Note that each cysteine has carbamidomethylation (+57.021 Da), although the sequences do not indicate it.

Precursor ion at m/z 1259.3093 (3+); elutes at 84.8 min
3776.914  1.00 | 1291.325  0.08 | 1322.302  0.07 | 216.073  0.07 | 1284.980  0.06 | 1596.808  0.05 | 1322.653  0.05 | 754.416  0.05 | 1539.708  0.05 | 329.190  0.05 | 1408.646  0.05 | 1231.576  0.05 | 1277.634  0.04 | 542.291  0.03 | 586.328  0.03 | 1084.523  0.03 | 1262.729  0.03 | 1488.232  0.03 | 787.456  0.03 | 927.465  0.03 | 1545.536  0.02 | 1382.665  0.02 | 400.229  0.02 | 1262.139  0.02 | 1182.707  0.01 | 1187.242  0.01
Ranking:
- GKADGIPIPGVTVLIQGTSNGTTTDFDGNYSISVAPGR, probability 60%
Observed mass: 3774.906 Da
Fragment matches:
m/z 329.19: y3
m/z 400.23: y4
m/z 542.29: b6
m/z 586.33: y6
m/z 1382.67: y13

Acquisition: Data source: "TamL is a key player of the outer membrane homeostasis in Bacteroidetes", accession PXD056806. The specimen is from Flavobacterium johnsoniae. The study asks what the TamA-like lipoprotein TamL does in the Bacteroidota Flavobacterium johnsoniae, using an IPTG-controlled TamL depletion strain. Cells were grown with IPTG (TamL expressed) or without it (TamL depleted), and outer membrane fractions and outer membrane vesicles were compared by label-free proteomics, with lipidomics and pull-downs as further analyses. Sample conditions: medium: CYE medium. Proteolytic enzyme: trypsin. Run on timsTOF Pro.